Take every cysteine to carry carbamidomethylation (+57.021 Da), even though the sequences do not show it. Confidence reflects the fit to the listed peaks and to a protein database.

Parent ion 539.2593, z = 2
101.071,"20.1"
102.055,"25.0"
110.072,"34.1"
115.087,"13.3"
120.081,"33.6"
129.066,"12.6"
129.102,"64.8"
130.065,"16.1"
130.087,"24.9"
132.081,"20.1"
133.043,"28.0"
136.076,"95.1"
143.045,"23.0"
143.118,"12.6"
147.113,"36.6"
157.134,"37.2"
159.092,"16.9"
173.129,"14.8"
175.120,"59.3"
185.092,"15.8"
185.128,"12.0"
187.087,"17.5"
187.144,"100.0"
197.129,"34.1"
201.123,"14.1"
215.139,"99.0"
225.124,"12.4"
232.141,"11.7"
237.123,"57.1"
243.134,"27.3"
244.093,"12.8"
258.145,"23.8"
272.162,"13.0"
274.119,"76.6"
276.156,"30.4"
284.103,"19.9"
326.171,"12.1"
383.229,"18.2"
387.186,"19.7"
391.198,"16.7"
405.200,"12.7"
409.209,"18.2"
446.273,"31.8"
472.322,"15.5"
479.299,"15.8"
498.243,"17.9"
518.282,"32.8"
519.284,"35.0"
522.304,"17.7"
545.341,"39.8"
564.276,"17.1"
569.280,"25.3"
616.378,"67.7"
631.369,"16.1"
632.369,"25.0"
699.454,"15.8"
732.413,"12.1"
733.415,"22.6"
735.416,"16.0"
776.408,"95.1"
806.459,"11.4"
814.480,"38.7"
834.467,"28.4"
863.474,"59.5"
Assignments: Imm-C(cam) = 133.043; Imm-W = 159.092; y1 = 175.120; internal-AVT = 272.162; a2 = 274.119; b2-18 = 284.103; y4 = 446.273; y5 = 545.341; y6 = 616.378; y7 = 776.408
Peptide: DWCAVTAVR, probability 0.99
Molecular formula: C46H72N14O14S
Mass error: -3.0 ppm
Intensity explained: 23%
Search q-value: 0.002
Protein: Multifunctional protein URA2 (URA2, P07259)
Taxon: Saccharomyces cerevisiae
Termini: one end was not made by the enzyme

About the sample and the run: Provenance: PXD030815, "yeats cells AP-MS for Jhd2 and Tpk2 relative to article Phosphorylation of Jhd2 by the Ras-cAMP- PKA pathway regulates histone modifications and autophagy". The sample is from Saccharomyces cerevisiae. Protease: trypsin. MS2 spectra: HCD, acquired on Q Exactive HF.